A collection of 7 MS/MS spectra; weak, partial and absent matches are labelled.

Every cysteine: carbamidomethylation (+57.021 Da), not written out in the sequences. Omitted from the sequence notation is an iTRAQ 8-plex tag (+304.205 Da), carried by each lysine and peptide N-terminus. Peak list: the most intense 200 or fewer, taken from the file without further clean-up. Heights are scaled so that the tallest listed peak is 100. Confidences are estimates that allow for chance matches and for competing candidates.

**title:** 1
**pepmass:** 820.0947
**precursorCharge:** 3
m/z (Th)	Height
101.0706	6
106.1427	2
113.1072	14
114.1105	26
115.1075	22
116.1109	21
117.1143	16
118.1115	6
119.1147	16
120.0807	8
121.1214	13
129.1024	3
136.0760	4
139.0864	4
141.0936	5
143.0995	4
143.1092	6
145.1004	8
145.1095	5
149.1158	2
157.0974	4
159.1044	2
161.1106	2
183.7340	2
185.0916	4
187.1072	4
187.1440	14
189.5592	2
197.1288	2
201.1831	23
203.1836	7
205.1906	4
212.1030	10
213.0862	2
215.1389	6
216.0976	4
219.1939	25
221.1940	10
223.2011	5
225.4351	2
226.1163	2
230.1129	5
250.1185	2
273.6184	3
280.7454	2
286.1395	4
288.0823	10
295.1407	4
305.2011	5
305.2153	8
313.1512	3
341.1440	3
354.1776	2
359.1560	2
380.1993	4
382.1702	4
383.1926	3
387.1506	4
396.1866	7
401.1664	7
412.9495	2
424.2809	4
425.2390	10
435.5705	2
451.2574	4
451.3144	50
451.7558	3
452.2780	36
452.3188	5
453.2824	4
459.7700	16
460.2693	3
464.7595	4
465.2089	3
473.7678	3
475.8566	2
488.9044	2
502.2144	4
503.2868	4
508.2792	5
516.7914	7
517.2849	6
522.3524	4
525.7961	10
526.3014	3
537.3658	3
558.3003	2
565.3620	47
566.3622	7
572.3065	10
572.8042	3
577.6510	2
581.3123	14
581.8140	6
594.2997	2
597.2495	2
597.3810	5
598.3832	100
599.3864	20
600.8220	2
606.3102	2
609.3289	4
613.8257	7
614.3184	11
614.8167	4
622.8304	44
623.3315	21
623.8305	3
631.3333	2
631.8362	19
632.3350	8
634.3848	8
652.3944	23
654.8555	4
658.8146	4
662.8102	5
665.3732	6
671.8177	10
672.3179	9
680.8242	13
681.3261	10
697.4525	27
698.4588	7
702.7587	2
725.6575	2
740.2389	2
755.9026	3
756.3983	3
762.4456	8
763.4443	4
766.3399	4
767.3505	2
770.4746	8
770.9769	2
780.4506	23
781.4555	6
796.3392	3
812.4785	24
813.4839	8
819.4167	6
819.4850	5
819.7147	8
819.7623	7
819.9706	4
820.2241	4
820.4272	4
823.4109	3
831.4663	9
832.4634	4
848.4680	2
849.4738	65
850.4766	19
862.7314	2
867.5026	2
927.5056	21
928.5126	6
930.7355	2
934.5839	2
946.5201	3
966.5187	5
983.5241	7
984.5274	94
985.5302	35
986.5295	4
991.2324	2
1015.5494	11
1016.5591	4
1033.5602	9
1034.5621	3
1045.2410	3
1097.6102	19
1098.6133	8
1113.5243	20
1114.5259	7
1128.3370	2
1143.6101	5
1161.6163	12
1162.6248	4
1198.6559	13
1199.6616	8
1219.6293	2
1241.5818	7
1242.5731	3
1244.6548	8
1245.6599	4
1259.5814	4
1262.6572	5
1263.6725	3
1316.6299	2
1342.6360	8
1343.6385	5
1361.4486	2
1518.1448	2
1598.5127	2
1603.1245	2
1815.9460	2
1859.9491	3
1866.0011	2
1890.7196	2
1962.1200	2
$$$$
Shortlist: not identified
Neutral mass: 2457.262 Da

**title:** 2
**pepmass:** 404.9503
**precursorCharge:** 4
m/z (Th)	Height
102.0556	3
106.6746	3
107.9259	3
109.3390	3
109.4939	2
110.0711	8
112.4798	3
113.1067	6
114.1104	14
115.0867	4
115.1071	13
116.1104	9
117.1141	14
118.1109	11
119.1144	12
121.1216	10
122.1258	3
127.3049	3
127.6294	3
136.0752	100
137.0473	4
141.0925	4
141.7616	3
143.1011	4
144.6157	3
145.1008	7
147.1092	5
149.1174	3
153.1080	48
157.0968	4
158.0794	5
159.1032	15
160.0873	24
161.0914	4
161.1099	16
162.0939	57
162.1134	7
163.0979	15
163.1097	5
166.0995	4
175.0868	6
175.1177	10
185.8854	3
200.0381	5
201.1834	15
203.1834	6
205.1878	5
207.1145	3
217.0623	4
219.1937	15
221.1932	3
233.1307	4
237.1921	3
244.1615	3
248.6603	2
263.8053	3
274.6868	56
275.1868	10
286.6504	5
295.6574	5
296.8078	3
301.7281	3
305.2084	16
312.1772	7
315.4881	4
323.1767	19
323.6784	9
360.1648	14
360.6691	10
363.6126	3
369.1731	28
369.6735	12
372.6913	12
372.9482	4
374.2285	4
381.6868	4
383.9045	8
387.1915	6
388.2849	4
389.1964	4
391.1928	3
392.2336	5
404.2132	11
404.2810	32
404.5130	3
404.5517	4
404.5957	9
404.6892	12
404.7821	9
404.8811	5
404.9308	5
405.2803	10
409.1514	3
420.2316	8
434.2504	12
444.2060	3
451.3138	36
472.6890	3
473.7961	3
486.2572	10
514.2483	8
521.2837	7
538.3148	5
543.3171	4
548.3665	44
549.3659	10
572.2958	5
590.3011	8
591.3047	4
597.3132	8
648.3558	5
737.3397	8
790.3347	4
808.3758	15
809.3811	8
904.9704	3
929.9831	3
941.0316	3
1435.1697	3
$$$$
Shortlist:
#1 SES(ph)M(ox)AYPK (confidence 0.98)
Modified residues: phosphorylation on S3 and oxidation on M4
Cleavages seen: 4 of 7
Neutral mass: 1615.772 Da
Annotation:
- 102.06: immonium E
- 113.11: tag reporter
- 114.11: tag reporter
- 115.11: tag reporter
- 116.11: tag reporter
- 117.11: tag reporter
- 118.11: tag reporter
- 119.11: tag reporter
- 121.12: tag reporter
- 122.13: tag reporter 13C
- 136.08: immonium Y
- 233.13: y5++++
- 274.69: y2++
- 275.19: y2++ 13C
- 305.21: tag ion
- 451.31: y1
- 521.28: b2
- 548.37: y2
- 549.37: y2 13C
- 590.30: b3-H3PO4
- 591.30: b3-H3PO4 13C
- 737.34: b4-H3PO4
- 808.38: b5-H3PO4
- 809.38: b5-H3PO4 13C

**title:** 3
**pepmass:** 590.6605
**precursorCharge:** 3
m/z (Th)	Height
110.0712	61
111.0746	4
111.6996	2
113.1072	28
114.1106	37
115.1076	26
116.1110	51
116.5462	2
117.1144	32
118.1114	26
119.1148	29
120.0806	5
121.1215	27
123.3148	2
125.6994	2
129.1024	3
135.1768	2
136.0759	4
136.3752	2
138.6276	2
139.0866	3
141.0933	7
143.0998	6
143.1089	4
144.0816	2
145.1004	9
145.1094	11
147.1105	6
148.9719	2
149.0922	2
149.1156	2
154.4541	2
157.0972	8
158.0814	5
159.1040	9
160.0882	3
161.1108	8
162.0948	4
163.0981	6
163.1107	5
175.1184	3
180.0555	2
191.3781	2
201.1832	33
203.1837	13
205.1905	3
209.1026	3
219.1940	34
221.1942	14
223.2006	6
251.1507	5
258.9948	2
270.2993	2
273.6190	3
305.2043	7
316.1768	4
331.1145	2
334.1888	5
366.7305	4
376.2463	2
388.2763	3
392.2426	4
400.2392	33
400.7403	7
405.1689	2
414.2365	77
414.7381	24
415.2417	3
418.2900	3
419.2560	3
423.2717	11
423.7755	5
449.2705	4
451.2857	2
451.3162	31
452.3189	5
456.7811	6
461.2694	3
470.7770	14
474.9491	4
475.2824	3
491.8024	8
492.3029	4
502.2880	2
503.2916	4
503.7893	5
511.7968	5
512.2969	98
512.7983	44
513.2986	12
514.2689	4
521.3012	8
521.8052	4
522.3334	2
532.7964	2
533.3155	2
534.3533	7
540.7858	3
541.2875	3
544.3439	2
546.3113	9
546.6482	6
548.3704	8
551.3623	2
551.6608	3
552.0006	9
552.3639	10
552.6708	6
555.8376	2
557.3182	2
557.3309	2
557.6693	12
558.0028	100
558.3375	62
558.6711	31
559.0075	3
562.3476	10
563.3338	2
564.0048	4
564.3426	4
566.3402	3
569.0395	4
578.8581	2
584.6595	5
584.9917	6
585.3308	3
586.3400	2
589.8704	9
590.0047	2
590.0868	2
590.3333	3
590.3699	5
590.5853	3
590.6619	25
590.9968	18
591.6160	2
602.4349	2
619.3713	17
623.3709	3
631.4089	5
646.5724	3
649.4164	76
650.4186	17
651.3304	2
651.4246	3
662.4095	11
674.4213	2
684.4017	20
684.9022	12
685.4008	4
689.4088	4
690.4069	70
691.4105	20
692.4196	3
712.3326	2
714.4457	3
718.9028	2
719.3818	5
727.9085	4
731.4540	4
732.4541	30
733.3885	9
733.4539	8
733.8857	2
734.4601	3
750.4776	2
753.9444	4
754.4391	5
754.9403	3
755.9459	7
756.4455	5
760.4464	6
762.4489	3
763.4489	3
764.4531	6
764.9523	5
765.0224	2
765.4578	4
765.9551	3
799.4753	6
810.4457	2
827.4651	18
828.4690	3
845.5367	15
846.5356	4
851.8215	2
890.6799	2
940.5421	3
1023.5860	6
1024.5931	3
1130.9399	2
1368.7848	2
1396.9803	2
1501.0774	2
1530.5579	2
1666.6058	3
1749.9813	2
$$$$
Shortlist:
#1 SGIGAHLT(ph)PTK (confidence 0.99)
Modified residues: phosphorylation on T8
Cleavages seen: 9 of 10
Neutral mass: 1768.960 Da
Annotation:
- 110.07: immonium H
- 111.07: immonium H 13C
- 113.11: tag reporter
- 114.11: tag reporter
- 115.11: tag reporter
- 116.11: tag reporter
- 117.11: tag reporter
- 118.11: tag reporter
- 119.11: tag reporter
- 121.12: tag reporter
- 209.10: int(AH)
- 251.15: int(HL)
- 366.73: y4-H3PO4++
- 392.24: b1
- 414.24: b6++
- 414.74: b6++ 13C
- 415.24: b6++ 13C2
- 423.27: y5-H3PO4++
- 423.78: y5-H3PO4++ 13C
- 451.32: y1
- 452.32: y1 13C
- 470.78: b7++
- 491.80: y6-H3PO4++
- 492.30: y6-H3PO4++ 13C
- 512.30: b8-H3PO4++
- 512.80: b8-H3PO4++ 13C
- 513.30: b8-H3PO4++ 13C2
- 534.35: a3
- 540.79: y6++
- 541.29: y6++ 13C
- 552.36: y2
- 558.00: parent-H3PO4+++
- 558.34: parent-H3PO4+++ 13C
- 558.67: parent-H3PO4+++ 13C2
- 559.01: parent-H3PO4+++ 13C3
- 562.35: b3
- 584.66: parent-H2O+++
- 584.99: parent-H2O+++ 13C
- 585.33: parent-H2O+++ 13C2
- 590.66: parent+++
- 591.00: parent+++ 13C
- 619.37: b4
- 631.41: y3-H2O
- 649.42: y3
- 650.42: y3 13C
- 651.33: b10-H2O++
- 651.42: y3 13C2
- 662.41: a5
- 690.41: b5
- 691.41: b5 13C
- 692.42: b5 13C2
- 732.45: y4-H3PO4
- 733.45: y4-H3PO4 13C
- 734.46: y4-H3PO4 13C2
- 799.48: a6
- 827.47: b6
- 828.47: b6 13C
- 845.54: y5-H3PO4
- 846.54: y5-H3PO4 13C
- 940.54: b7
- 1023.59: b8-H3PO4
- 1024.59: b8-H3PO4 13C

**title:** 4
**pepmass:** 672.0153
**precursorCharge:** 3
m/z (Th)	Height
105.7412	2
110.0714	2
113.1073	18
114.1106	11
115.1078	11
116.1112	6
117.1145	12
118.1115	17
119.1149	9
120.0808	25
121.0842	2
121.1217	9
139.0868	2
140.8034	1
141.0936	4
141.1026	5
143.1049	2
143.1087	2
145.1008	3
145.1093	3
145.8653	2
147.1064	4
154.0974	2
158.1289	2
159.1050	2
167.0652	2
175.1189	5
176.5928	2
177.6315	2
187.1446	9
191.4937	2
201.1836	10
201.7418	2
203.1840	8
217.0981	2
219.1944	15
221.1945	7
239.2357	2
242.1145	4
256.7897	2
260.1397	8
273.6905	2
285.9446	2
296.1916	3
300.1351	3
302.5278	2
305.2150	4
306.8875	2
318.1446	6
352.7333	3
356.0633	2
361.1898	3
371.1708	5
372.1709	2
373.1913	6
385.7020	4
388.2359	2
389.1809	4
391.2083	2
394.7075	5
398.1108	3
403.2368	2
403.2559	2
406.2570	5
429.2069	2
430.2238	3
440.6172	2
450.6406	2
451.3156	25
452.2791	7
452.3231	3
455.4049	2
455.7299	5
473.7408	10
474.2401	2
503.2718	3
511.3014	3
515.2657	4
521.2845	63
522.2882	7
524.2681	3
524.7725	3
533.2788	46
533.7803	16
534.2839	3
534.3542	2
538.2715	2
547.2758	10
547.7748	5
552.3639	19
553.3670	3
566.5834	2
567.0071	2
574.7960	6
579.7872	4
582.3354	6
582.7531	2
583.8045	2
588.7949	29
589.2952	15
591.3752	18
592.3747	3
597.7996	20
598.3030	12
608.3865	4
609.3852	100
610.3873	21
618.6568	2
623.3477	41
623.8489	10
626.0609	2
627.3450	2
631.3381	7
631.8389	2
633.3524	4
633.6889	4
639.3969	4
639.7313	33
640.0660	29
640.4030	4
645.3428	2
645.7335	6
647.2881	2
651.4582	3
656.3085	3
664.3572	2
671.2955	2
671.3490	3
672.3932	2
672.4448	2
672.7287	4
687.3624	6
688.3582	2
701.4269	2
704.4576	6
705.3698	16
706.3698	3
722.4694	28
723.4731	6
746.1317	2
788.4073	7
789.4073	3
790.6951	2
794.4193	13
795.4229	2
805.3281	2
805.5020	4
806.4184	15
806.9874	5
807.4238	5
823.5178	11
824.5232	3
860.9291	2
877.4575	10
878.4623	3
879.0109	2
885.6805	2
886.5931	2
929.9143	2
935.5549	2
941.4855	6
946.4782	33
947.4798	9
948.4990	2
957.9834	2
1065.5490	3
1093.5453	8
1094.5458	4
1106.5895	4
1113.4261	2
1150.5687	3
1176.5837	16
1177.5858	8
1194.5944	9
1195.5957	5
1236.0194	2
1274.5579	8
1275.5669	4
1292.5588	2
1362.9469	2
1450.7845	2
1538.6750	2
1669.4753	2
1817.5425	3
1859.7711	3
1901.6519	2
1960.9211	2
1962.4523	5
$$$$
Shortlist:
#1 TDPSTAS(ph)FTIGTK (confidence 0.95)
Modified residues: phosphorylation on S7
Cleavages seen: 10 of 12
Neutral mass: 2013.024 Da
Annotation:
- 113.11: tag reporter
- 114.11: tag reporter
- 115.11: tag reporter
- 116.11: tag reporter
- 117.11: tag reporter
- 118.11: tag reporter
- 119.11: tag reporter
- 121.12: tag reporter
- 296.19: y3-H2O++
- 305.22: tag ion
- 352.73: y4-H2O++
- 403.26: y5-H2O++
- 406.26: b1
- 451.32: y1
- 452.32: y1 13C
- 503.27: b2-H2O
- 521.28: b2
- 522.29: b2 13C
- 534.35: y2-H2O
- 552.36: y2
- 553.37: y2 13C
- 591.38: y3-H2O
- 592.37: y3-H2O 13C
- 609.39: y3
- 610.39: y3 13C
- 687.36: b4-H2O
- 688.36: b4-H2O 13C
- 704.46: y4-H2O
- 705.37: b4
- 706.37: b4 13C
- 722.47: y4
- 723.47: y4 13C
- 788.41: b5-H2O
- 789.41: b5-H2O 13C
- 805.50: y5-H2O
- 806.42: b5
- 807.42: b5 13C
- 823.52: y5
- 824.52: y5 13C
- 877.46: b6
- 878.46: b6 13C
- 946.48: b7-H3PO4
- 947.48: b7-H3PO4 13C
- 948.50: b7-H3PO4 13C2
- 1093.55: b8-H3PO4
- 1094.55: b8-H3PO4 13C
- 1194.59: b9-H3PO4
- 1195.60: b9-H3PO4 13C
- 1274.56: b9-H2O
- 1275.57: b9-H2O 13C
- 1292.56: b9

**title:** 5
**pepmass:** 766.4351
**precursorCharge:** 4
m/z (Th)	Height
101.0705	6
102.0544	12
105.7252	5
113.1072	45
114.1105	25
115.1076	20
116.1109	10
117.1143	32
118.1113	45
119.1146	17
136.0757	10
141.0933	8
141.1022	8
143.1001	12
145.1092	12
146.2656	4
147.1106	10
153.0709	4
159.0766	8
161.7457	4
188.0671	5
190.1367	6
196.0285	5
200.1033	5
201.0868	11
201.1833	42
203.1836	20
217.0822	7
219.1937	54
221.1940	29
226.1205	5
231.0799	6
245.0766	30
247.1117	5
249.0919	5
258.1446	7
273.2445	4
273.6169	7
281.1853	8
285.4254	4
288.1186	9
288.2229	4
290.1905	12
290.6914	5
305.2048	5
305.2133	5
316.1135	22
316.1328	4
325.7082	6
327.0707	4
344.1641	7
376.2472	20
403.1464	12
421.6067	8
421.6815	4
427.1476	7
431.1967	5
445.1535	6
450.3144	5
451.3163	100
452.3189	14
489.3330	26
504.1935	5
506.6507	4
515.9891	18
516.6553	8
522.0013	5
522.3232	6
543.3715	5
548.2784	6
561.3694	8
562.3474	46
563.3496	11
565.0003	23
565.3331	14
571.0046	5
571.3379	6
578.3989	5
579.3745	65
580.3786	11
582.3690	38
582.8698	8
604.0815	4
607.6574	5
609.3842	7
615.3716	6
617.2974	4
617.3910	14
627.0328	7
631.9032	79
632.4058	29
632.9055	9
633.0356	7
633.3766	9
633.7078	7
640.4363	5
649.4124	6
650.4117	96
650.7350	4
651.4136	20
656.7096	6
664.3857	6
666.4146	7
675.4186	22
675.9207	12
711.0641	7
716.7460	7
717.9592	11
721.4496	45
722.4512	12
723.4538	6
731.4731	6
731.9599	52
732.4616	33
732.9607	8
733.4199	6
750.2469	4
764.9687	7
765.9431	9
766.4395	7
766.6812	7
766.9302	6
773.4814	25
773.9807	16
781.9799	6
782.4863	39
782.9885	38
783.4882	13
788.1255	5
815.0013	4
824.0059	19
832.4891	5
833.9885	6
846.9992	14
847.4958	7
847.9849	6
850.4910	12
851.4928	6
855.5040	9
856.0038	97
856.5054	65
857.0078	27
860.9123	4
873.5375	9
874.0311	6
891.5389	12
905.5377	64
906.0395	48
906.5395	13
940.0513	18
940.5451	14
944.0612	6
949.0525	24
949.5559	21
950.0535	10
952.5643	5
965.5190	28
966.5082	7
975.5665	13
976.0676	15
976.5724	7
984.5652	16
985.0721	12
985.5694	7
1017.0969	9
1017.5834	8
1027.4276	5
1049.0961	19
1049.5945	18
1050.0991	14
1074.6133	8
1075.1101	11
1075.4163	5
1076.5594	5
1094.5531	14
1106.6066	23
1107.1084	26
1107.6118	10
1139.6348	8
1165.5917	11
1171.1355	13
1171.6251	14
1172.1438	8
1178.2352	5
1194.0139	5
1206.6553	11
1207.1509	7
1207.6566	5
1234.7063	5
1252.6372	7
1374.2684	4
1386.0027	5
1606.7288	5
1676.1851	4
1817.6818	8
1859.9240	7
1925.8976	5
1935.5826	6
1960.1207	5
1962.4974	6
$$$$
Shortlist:
#1 AIQGGKVSLTM(ox)VSAEDEAAQK at M+1 (confidence 0.99)
Modified residues: oxidation on M11
Cleavages seen: 18 of 20
Neutral mass: 3061.711 Da (M+1 peak)
Annotation:
- 101.07: immonium Q
- 102.05: immonium E
- 113.11: tag reporter
- 114.11: tag reporter
- 115.11: tag reporter
- 116.11: tag reporter
- 117.11: tag reporter
- 118.11: tag reporter
- 119.11: tag reporter
- 159.08: int(SA)
- 200.10: int(AQ)
- 201.09: int(AE)
- 217.08: int(ED-CO)
- 231.08: int(TM(ox)-H2O)
- 245.08: int(ED)
- 247.11: int(M(ox)V)
- 249.09: int(TM(ox))
- 258.14: int(VSA)
- 288.12: int(SAE)
- 290.19: y2++
- 290.69: y2++ 13C
- 305.21: tag ion
- 316.11: int(AED)
- 325.71: y3++
- 376.25: b1
- 403.15: int(SAED)
- 445.15: int(AEDE)
- 451.32: y1
- 452.32: y1 13C
- 489.33: b2
- 561.37: y2-H2O
- 562.35: y2-NH3
- 563.35: y2-NH3 13C
- 579.37: y2
- 580.38: y2 13C
- 582.37: b6++
- 582.87: b6++ 13C
- 617.39: b3
- 631.90: b7++
- 632.41: y3-H2O
- 650.41: y3
- 651.41: y3 13C
- 666.41: b8-H2O++
- 675.42: b8++
- 675.92: b8++ 13C
- 721.45: y4
- 722.45: y4 13C
- 723.45: y4 13C2
- 731.96: b9++
- 732.46: b9++ 13C
- 732.96: b9++ 13C2
- 773.48: b10-H2O++
- 773.98: b10-H2O++ 13C
- 782.49: b10++
- 782.99: b10++ 13C
- 783.49: b10++ 13C2
- 847.00: b11-H2O++
- 847.50: b11-H2O++ 13C
- 847.98: b11-H2O++ 13C2
- 850.49: y5
- 851.49: y5 13C
- 856.00: b11++
- 856.51: b11++ 13C
- 857.01: b11++ 13C2
- 905.54: b12++
- 906.04: b12++ 13C
- 906.54: b12++ 13C2
- 940.05: b13-H2O++
- 940.55: b13-H2O++ 13C
- 949.05: b13++
- 949.56: b13++ 13C
- 950.05: b13++ 13C2
- 965.52: y6
- 966.51: y6 13C
- 975.57: b14-H2O++
- 976.07: b14-H2O++ 13C
- 976.57: b14-H2O++ 13C2
- 984.57: b14++
- 985.07: b14++ 13C
- 985.57: b14++ 13C2
- 1049.10: b15++
- 1049.59: b15++ 13C
- 1050.10: b15++ 13C2
- 1076.56: y7-H2O
- 1094.55: y7
- 1106.61: b16++
- 1107.11: b16++ 13C
- 1107.61: b16++ 13C2
- 1165.59: y8
- 1171.14: b17++
- 1171.63: b17++ 13C
- 1172.14: b17++ 13C2
- 1206.66: b18++
- 1207.15: b18++ 13C
- 1207.66: b18++ 13C2
- 1252.64: y9

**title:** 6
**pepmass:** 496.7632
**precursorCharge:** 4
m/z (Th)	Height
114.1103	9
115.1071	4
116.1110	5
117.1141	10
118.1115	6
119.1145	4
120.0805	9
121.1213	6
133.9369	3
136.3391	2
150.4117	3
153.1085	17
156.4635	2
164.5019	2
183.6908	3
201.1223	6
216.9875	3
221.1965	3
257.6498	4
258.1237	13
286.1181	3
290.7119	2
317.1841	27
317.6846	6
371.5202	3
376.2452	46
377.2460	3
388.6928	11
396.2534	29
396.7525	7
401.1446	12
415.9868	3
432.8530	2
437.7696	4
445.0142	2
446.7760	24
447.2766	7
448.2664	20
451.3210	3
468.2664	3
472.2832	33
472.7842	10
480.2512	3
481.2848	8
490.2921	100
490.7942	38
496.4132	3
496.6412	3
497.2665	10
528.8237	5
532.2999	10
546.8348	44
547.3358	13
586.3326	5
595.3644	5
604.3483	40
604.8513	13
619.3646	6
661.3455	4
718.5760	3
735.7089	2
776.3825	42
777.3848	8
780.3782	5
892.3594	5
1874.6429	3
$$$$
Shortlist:
#1 ASS(ph)FDISTPSKR (confidence 0.55)
#2 AS(ph)SFDISTPSKR (confidence 0.40)
The site of the modification is ambiguous.
Neutral mass: 1983.024 Da
Annotation for the leading candidate:
- 114.11: tag reporter
- 115.11: tag reporter
- 116.11: tag reporter
- 117.11: tag reporter
- 118.11: tag reporter
- 119.11: tag reporter
- 121.12: tag reporter
- 201.12: int(IS)
- 376.25: b1
- 377.25: b1 13C
- 396.25: y4++
- 396.75: y4++ 13C
- 437.77: y5-H2O++
- 446.78: y5++
- 447.28: y5++ 13C
- 481.28: y6-H2O++
- 490.29: y6++
- 490.79: y6++ 13C
- 532.30: b3-H3PO4
- 546.83: y7++
- 547.34: y7++ 13C
- 604.35: y8++
- 604.85: y8++ 13C
- 892.36: b5

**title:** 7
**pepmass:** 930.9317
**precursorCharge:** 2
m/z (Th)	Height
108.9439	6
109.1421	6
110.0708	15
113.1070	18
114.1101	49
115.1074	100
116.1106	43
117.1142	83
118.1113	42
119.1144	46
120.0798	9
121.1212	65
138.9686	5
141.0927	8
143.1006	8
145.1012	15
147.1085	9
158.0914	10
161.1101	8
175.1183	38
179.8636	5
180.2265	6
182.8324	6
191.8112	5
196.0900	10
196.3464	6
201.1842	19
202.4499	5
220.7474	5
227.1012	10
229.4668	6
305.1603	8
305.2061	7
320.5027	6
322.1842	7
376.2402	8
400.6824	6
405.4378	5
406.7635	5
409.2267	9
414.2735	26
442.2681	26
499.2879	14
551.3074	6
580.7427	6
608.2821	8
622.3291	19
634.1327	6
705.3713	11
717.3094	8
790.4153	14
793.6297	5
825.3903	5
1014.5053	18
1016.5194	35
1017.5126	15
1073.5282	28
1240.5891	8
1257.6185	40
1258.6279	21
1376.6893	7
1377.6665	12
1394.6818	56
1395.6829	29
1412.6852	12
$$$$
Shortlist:
#1 HGTM(ox)PEVS(ph)AAASFR (confidence 0.99)
Modified residues: oxidation on M4 and phosphorylation on S8
Cleavages seen: 7 of 13
Neutral mass: 1859.849 Da
Annotation:
- 110.07: immonium H
- 113.11: tag reporter
- 114.11: tag reporter
- 115.11: tag reporter
- 116.11: tag reporter
- 117.11: tag reporter
- 118.11: tag reporter
- 119.11: tag reporter
- 121.12: tag reporter
- 158.09: y1-NH3
- 175.12: y1
- 305.16: y2-NH3
- 305.21: tag ion
- 322.18: y2
- 409.23: y3
- 414.27: a1
- 442.27: b1
- 499.29: b2
- 551.31: y5
- 622.33: y6
- 790.42: y8-H3PO4
- 1016.52: y10-H3PO4
- 1017.51: y10-H3PO4 13C

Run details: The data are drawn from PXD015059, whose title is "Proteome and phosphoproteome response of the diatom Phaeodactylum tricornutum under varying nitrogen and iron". The sample was sourced from Phaeodactylum tricornutum. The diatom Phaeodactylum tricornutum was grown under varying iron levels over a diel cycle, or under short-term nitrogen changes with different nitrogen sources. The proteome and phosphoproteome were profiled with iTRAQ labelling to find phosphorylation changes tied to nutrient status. The instrument was LTQ Orbitrap Velos.